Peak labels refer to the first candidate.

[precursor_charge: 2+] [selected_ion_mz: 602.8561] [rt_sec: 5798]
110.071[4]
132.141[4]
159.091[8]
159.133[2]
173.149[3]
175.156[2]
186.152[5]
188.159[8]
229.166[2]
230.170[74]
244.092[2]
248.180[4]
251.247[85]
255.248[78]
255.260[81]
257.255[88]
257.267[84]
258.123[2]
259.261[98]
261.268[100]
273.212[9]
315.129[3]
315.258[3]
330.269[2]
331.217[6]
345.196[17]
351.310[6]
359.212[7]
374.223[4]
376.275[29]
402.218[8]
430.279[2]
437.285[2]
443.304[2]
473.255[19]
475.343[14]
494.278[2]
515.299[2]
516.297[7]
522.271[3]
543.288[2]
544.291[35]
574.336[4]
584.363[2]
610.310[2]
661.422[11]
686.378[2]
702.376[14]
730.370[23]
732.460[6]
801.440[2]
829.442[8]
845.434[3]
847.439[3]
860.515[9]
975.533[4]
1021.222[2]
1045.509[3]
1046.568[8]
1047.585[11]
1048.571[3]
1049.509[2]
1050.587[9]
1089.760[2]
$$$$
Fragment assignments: 159.091: Imm-W, 230.170: cleaved tag, 345.196: b1, 374.223: a2, 376.275: y1, 402.218: b2, 473.255: b3, 475.343: y2, 516.297: a4, 544.291: b4, 661.422: y3, 702.376: a5, 730.370: b5, 732.460: y4, 801.440: a6, 829.442: b6, 860.515: y6
ID: [TMT6plex]-DGAAWVK[TMT6plex] 0.99
Intensity explained: 27%
Bonds covered: 6 of 6
Protein: Sterol carrier protein 2 (MGAL_10B089767, A0A8B6FV39)
Residues: 441-447
Species: Mytilus galloprovincialis
Stretches of unproven order: none

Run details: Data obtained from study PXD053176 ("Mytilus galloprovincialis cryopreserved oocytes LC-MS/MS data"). This one is from Mytilus galloprovincialis. Sample details: material: oocytes; multiplexed conditions: seawater control, DMSO 1.5 M, ethylene glycol 1.5 M, each cryoprotectant with flash freezing or monitored slow freezing; fraction: 5. The proteins were cleaved with trypsin. The measurements were made on LTQ Orbitrap Elite.